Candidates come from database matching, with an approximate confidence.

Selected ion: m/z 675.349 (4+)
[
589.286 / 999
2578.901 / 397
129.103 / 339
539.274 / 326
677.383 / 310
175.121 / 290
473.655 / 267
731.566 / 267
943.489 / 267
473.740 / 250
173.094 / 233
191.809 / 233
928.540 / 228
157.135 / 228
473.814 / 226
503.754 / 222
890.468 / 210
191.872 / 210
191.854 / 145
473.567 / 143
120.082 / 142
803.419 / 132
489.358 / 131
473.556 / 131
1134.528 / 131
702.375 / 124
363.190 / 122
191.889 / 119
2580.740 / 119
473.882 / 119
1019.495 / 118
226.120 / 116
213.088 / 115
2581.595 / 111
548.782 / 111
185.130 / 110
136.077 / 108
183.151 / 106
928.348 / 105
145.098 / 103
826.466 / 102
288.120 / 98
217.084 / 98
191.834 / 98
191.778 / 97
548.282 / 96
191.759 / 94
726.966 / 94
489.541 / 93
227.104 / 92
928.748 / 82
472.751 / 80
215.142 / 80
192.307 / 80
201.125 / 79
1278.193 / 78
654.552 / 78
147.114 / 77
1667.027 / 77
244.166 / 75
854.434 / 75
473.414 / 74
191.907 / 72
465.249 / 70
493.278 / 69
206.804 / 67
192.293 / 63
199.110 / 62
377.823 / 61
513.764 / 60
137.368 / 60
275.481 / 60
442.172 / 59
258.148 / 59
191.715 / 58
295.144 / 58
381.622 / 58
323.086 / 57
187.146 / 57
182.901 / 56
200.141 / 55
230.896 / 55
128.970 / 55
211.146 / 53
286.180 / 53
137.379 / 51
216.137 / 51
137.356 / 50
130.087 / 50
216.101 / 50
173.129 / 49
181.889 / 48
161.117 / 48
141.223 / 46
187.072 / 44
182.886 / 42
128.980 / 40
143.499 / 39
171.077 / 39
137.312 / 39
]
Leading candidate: QSKPQPDAATALAITADSETLPESEK
Reliability: 0.90
Modifications: none
Theoretical neutral mass: 2697.3345 Da
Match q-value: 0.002
Source protein: DNA repair endonuclease XPF (ERCC4, Q92889)
Location: 818-843
Marked peaks:
y1-H2O	129.103
y1-NH3	130.087
y1	147.114
y3-H2O²⁺	173.094
b2	216.101
y2-H2O	258.148
int TAL	286.180
int TAD	288.120
y5²⁺	295.144
y3	363.190
b10-H2O²⁺	503.754
b11-H2O²⁺	539.274
b11²⁺	548.282
b11²⁺ isotope	548.782
y5	589.286
y6	702.375
y7	803.419
y9	1019.495
y10	1134.528

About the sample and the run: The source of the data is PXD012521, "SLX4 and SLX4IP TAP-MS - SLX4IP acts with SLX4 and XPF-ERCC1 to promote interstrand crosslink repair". The sample is from Homo sapiens. Sample conditions: strain: HEK293T; material: cells; treatment: untreated; extract: tandem affinity purification (streptavidin and S-protein beads). Digestion: trypsin. Run on Q Exactive, fragmented with HCD.